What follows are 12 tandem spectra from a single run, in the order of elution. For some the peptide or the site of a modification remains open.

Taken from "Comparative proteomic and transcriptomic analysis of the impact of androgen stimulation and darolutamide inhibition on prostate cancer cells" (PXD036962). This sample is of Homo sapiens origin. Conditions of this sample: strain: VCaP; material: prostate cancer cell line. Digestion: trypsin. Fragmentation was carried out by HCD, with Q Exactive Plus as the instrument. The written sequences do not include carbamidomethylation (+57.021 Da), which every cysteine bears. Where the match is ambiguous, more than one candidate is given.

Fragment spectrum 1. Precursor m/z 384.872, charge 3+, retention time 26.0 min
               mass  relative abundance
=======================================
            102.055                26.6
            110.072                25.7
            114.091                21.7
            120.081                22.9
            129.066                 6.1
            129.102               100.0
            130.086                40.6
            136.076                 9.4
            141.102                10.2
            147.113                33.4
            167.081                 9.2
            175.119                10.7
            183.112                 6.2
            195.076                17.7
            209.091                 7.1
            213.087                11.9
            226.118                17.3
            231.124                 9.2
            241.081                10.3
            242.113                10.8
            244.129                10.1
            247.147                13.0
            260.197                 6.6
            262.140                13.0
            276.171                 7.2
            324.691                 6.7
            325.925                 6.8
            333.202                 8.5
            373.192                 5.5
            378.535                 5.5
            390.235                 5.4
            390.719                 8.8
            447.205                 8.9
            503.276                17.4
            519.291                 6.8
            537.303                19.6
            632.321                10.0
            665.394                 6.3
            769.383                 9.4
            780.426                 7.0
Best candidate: [+27.9949]-LNKHEENLK, probability 80%
Peaks accounted for: 102.055 (imm(E)) | 110.072 (imm(H)) | 114.091 (a1) | 129.102 (y1-H2O) | 130.086 (y1-NH3) | 147.113 (y1) | 260.197 (y2) | 447.205 (b7++) | 503.276 (y4) | 632.321 (y5) | 769.383 (y6)

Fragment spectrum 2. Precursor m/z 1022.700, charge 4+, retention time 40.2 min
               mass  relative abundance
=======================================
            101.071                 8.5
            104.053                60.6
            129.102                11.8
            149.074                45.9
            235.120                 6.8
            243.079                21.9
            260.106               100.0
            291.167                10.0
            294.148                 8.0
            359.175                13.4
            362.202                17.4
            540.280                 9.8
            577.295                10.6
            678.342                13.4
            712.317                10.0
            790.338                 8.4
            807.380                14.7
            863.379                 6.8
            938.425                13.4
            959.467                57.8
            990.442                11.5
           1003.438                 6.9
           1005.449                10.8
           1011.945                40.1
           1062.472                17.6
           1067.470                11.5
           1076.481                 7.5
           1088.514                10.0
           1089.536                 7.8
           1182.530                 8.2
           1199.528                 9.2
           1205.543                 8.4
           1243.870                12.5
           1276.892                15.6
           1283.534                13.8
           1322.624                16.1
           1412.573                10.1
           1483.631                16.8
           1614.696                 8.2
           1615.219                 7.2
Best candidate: MQVDQEEPHVEEQQQQTPAENKAESEEMETSQAGSK isolated at M+1, probability 70%; or MQVDQEEPHVEEQQQ[+0.9840]QTPAENKAESEEMETSQAGSK, probability 5%; or MQVDQEEPHVEEQQQQ[+0.9840]TPAENKAESEEMETSQAGSK, probability 5%; or MQVDQEEPHVEEQQ[+0.9840]QQTPAENKAESEEMETSQAGSK, probability 5%
Peaks accounted for under the best match: 101.071 (imm(Q)) | 104.053 (imm(M)) | 129.102 (y1-H2O) | 235.120 (internal PH) | 243.079 (b2-NH3) | 260.106 (b2) | 291.167 (y3) | 359.175 (b3) | 362.202 (y4) | 540.280 (internal PAENK) | 577.295 (y6) | 678.342 (y7) | 790.338 (b13++) | 807.380 (y8) | 863.379 (y16++) | 938.425 (y9) | 1003.438 (y19-NH3++) | 1011.945 (y19++) | 1062.472 (y20++) | 1067.470 (y10) | 1076.481 (y29+++) | 1283.534 (y12) | 1412.573 (y13) | 1483.631 (y14)

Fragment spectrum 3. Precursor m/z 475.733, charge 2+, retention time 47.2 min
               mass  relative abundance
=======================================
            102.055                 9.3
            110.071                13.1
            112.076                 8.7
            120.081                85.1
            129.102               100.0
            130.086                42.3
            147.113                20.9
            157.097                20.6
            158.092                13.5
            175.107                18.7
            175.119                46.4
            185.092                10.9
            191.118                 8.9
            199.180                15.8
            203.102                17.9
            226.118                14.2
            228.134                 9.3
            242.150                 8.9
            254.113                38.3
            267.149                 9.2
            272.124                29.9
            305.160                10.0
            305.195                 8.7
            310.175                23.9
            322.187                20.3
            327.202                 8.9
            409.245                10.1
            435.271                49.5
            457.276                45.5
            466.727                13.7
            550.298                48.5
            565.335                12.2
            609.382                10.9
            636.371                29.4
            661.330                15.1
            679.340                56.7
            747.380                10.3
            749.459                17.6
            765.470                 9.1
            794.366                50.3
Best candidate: [+27.9949]-KDEDLFR, probability 90%
Mods: formylation on the N-terminus
Theoretical neutral mass: 949.4505 Da
Backbone bonds with an ion: 6 of 6
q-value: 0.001
Peaks accounted for: 102.055 (imm(E)) | 120.081 (imm(F)) | 129.102 (a1) | 157.097 (b1) | 158.092 (y1-NH3) | 175.119 (y1) | 254.113 (b2-H2O) | 272.124 (b2) | 305.160 (y2-NH3) | 322.187 (y2) | 435.271 (y3) | 466.727 (p-H2O++) | 550.298 (y4) | 661.330 (y5-H2O) | 679.340 (y5) | 794.366 (y6)

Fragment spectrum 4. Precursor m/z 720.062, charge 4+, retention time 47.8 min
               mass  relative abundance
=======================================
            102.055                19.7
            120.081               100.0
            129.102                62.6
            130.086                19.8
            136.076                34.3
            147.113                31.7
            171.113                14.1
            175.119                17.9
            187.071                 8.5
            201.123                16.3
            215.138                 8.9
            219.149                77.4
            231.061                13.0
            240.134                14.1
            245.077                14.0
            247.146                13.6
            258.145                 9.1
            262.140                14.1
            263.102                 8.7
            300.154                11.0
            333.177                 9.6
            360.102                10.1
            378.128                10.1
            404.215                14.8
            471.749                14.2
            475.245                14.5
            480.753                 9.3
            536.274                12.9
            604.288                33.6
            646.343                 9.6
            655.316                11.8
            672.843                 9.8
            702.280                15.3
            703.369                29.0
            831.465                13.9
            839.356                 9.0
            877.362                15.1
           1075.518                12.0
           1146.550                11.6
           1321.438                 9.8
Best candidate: VFDDESDEKEDEEYADEKGLEAADK isolated at M+1, probability 99%
Mods: none
Theoretical neutral mass: 2875.2043 Da
Backbone bonds with an ion: 12 of 24
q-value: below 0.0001
Peaks accounted for: 102.055 (imm(E)) | 120.081 (imm(F)) | 129.102 (y1-H2O) | 130.086 (y1-NH3) | 136.076 (imm(Y)) | 147.113 (y1) | 171.113 (internal GL) | 187.071 (internal AD) | 219.149 (a2) | 231.061 (internal DD) | 240.134 (internal EK-H2O) | 245.077 (internal DE) | 247.146 (b2) | 258.145 (internal EK) | 262.140 (y2) | 263.102 (internal FD) | 300.154 (internal GLE) | 333.177 (y3) | 360.102 (internal DDE) | 378.128 (internal FDD) | 404.215 (y4) | 471.749 (y9-H2O++) | 480.753 (y9++) | 646.343 (y6) | 655.316 (y12++) | 703.369 (y7) | 831.465 (y8) | 877.362 (y23+++) | 1075.518 (y10) | 1146.550 (y11)

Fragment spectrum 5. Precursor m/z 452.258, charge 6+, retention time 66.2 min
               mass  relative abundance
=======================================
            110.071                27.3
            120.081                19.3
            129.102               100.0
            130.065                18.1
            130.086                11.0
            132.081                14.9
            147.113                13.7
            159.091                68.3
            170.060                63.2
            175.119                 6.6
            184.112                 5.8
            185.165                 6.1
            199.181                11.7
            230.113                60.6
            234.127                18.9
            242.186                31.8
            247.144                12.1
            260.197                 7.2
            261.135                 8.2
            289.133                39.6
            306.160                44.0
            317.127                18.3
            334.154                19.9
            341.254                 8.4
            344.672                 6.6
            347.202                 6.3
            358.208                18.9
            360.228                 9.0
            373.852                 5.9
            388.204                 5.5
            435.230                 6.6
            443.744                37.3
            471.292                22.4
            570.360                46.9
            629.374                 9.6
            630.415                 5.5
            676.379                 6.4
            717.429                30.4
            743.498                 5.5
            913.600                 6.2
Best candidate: ILKDQDTLIQ[+0.9840]HGIHDGLTVHLVIK isolated at M+1, probability 25%; or ILKDQ[+0.9840]DTLIQHGIHDGLTVHLVIK isolated at M+1, probability 20%; or ILKDQDTLIQHGIHDGLTVHLVIK isolated at M+2, probability 10%
Either deamidation, or the instrument picked a heavier isotope.
Peaks accounted for under the best match: 110.071 (imm(H)) | 129.102 (y1-H2O) | 130.086 (y1-NH3) | 147.113 (y1) | 199.181 (a2) | 242.186 (y2-H2O) | 260.197 (y2) | 341.254 (y3-H2O)

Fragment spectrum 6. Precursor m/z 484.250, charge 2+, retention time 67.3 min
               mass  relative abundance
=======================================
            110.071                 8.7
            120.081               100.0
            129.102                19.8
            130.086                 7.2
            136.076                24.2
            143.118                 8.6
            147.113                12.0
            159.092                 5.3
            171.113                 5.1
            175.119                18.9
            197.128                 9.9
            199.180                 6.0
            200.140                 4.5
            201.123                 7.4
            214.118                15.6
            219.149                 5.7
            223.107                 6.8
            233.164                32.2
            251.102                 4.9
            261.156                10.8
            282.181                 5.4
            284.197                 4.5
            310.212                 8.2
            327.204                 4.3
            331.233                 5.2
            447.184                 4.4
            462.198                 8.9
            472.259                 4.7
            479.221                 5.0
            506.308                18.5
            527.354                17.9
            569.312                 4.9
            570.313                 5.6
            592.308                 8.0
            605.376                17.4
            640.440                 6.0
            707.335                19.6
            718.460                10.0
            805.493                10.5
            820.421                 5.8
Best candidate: FLDLW[+31.9898]NK, probability 90%
Mods: dioxidation on W5
Theoretical neutral mass: 966.4811 Da
Backbone bonds with an ion: 6 of 6
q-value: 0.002
Peaks accounted for: 120.081 (imm(F)) | 129.102 (y1-H2O) | 130.086 (y1-NH3) | 147.113 (y1) | 159.092 (imm(W)) | 233.164 (a2) | 261.156 (b2) | 447.184 (internal DLW[+31.9898]) | 462.198 (y3-NH3) | 479.221 (y3) | 592.308 (y4) | 707.335 (b5) | 820.421 (y6)

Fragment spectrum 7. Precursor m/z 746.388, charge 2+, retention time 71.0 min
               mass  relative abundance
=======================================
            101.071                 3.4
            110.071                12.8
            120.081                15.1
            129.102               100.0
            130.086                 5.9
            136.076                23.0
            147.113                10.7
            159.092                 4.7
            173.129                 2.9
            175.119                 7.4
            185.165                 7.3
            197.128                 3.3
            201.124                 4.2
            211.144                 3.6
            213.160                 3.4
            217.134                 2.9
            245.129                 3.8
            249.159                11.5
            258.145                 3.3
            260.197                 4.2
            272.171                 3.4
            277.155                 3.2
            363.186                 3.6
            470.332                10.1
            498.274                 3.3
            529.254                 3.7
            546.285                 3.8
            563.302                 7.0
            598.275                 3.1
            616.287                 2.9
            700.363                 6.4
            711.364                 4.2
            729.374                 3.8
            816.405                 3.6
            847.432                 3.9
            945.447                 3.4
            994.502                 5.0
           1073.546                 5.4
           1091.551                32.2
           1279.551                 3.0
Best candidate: [+27.9949]-MIKPFFHSLSEK, probability 85%
Mods: formylation on the N-terminus
Theoretical neutral mass: 1490.7592 Da
Backbone bonds with an ion: 7 of 11
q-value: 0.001
Peaks accounted for: 110.071 (imm(H)) | 120.081 (imm(F)) | 129.102 (y1-H2O) | 130.086 (y1-NH3) | 147.113 (y1) | 245.129 (a2) | 258.145 (y2-H2O) | 363.186 (y3) | 498.274 (b4) | 529.254 (internal PFFH) | 546.285 (y9++) | 563.302 (y5) | 616.287 (internal PFFHS) | 700.363 (y6) | 729.374 (internal PFFHSL) | 847.432 (y7) | 994.502 (y8) | 1073.546 (y9-H2O) | 1091.551 (y9)

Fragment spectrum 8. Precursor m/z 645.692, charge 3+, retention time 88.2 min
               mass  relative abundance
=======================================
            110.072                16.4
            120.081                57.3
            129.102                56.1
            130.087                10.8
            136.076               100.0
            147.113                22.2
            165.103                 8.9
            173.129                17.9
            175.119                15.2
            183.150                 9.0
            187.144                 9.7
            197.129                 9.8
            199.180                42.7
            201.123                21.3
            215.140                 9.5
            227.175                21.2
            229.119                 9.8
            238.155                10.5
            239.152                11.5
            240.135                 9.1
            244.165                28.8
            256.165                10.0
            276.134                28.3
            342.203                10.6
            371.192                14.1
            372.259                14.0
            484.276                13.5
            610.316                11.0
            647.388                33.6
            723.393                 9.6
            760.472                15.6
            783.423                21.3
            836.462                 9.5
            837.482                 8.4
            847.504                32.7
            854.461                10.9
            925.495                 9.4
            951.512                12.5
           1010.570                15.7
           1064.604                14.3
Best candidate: [+27.9949]-KVDIIADAAYSIFQKPK, probability 65%
Peaks accounted for: 120.081 (imm(F)) | 129.102 (a1) | 130.087 (y1-NH3) | 136.076 (imm(Y)) | 147.113 (y1) | 173.129 (internal SI-CO) | 199.180 (internal II-CO) | 201.123 (internal SI) | 227.175 (internal II) | 229.119 (internal DI) | 238.155 (b2-H2O) | 244.165 (y2) | 256.165 (b2) | 276.134 (internal FQ) | 342.203 (internal DII) | 371.192 (b3) | 372.259 (y3) | 484.276 (b4) | 647.388 (y5) | 760.472 (y6) | 783.423 (b7) | 847.504 (y7) | 854.461 (b8) | 925.495 (b9) | 1010.570 (y8)

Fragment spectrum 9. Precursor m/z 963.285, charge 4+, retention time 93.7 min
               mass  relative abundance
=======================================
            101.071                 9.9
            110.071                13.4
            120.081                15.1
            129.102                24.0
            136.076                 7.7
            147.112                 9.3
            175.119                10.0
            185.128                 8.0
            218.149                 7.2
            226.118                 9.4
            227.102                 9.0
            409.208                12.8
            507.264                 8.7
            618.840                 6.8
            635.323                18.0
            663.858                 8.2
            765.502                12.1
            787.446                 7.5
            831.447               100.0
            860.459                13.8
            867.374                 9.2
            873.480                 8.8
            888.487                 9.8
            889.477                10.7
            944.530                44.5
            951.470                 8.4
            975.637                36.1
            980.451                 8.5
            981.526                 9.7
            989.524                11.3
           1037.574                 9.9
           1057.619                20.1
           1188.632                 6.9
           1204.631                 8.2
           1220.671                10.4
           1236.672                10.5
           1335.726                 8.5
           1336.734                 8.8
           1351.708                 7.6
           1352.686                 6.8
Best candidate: KIAELEMGLLHLQQNIEIPEISLPIHPM[+15.9949]ITNVAK isolated at M+1, probability 30%; or KIAELEMGLLHLQQN[+0.9840]IEIPEISLPIHPM[+15.9949]ITNVAK, probability 20%
Either deamidation, or the instrument picked a heavier isotope.
Peaks accounted for under the best match: 101.071 (imm(Q)) | 110.071 (imm(H)) | 129.102 (y1-H2O) | 147.112 (y1) | 218.149 (y2) | 507.264 (internal HLQQ) | 618.840 (y11++) | 831.447 (y15-NH3++) | 888.487 (y16++) | 889.477 (y8) | 1037.574 (b18++) | 1236.672 (y11)

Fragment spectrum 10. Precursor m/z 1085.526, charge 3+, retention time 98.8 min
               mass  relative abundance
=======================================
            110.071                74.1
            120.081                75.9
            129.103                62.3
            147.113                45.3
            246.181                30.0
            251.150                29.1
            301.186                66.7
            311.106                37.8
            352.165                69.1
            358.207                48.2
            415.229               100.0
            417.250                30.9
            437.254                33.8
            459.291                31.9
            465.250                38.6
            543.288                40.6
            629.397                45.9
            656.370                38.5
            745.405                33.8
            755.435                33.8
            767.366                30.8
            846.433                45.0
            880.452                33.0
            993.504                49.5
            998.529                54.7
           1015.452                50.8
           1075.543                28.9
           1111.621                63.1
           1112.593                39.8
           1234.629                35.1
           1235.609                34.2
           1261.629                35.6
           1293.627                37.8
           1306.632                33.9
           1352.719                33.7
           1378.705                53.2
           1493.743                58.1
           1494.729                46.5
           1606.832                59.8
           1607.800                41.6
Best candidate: LDGVSSHALSDSSTEFMHQIIDQVLQGGPGK isolated at M+1, probability 85%
Mods: none
Theoretical neutral mass: 3252.5721 Da
Backbone bonds with an ion: 13 of 30
Peaks accounted for: 110.071 (imm(H)) | 120.081 (imm(F)) | 129.103 (y1-H2O) | 147.113 (y1) | 301.186 (y3) | 358.207 (y4) | 415.229 (y5) | 543.288 (y6) | 656.370 (y7) | 745.405 (y14++) | 755.435 (y8) | 767.366 (b8) | 880.452 (b9) | 998.529 (y10) | 1015.452 (b19++) | 1111.621 (y11) | 1235.609 (y23-NH3++)

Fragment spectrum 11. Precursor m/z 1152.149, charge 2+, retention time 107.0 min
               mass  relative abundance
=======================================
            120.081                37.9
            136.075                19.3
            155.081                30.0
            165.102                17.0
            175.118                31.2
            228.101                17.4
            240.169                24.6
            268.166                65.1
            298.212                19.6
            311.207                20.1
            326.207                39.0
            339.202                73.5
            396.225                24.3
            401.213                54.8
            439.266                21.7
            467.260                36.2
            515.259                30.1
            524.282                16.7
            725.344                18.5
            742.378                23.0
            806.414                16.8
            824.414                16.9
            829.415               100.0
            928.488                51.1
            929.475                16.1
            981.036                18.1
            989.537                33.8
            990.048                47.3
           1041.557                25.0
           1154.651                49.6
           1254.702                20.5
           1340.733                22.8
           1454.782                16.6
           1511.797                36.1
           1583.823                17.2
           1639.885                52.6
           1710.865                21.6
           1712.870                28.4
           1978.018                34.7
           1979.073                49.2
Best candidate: [+27.9949]-IAIPGLAGAGNSVLLVSNLNPER, probability 75%
Peaks accounted for: 155.081 (internal PG) | 175.118 (y1) | 268.166 (internal IPG) | 298.212 (a3) | 326.207 (b3) | 339.202 (internal AIPG) | 396.225 (internal PGLAG) | 401.213 (y3) | 467.260 (internal PGLAGA) | 515.259 (y4) | 725.344 (y6-NH3) | 742.378 (y6) | 829.415 (y7) | 928.488 (y8) | 981.036 (y20-NH3++) | 989.537 (y20++) | 1041.557 (y9) | 1154.651 (y10) | 1340.733 (y12) | 1454.782 (y13) | 1511.797 (y14) | 1639.885 (y16)

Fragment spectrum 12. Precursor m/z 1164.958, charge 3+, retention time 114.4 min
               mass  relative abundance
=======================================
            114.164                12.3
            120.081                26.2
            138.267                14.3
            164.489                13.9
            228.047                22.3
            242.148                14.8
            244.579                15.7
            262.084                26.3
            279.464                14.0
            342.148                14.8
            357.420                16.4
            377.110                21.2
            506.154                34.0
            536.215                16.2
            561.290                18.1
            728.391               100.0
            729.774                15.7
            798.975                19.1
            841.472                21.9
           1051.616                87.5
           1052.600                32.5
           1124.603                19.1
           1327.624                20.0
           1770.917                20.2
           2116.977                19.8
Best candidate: CTDEVNALVLQTQQEIIENLKPLLPAGIQDK isolated at M+2, probability 55%
Peaks accounted for: 242.148 (internal LQ) | 262.084 (b2) | 377.110 (b3) | 506.154 (b4) | 728.391 (y7) | 841.472 (y8) | 1051.616 (y10) | 1327.624 (b12-NH3)